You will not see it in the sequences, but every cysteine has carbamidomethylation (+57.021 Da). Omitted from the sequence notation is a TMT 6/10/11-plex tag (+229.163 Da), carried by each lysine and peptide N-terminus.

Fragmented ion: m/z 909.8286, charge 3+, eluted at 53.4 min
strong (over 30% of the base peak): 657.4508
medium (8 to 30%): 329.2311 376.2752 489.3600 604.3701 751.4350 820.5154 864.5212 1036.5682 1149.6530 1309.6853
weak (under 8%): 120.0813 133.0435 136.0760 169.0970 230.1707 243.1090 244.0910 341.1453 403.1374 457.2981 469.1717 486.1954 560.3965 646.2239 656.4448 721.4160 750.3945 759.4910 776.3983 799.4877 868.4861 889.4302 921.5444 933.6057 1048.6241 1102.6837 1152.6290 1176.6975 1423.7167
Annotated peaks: 120.0813 Imm-F, 133.0435 Imm-C(cam), 136.0760 Imm-Y, 169.0970 int. PA, 230.1707 cleaved tag, 243.1090 int. NQ, 244.0910 int. QD, 329.2311 y4++, 376.2752 y1, 403.1374 int. CNQ, 457.2981 b2, 486.1954 int. NQQD, 489.3600 y2, 560.3965 y3, 604.3701 b3, 657.4508 y4, 751.4350 b4, 820.5154 y5, 864.5212 b5, 921.5444 b6, 933.6057 y6, 1036.5682 b7, 1048.6241 y7, 1149.6530 b8, 1176.6975 y8, 1309.6853 b9, 1423.7167 b10
Top hit: VQFFIGDLCNQQDLYPALK
Reliability: 99%
Lower-ranked matches: nothing close
Modifications: only the fixed ones | Elemental formula: C120[13C]8H197N27[15N]2O34S | Calculated mass: 2726.4508 Da | Share of listed intensity explained: 85% | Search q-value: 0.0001 | Protein: Sterol-4-alpha-carboxylate 3-dehydrogenase, decarboxylating (Nsdhl, Q5PPL3) | Organism: Rattus norvegicus | Residues the ladder does not order: V1-Q2

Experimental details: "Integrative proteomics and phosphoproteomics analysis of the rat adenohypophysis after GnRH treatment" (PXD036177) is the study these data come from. Source species: Rattus norvegicus. The sample: material: adenohypophysis; multiplexed conditions: negative control and GnRH (gonadorelin) treated. The proteins underwent trypsin digestion. Instrument and fragmentation method: Q Exactive HF, HCD.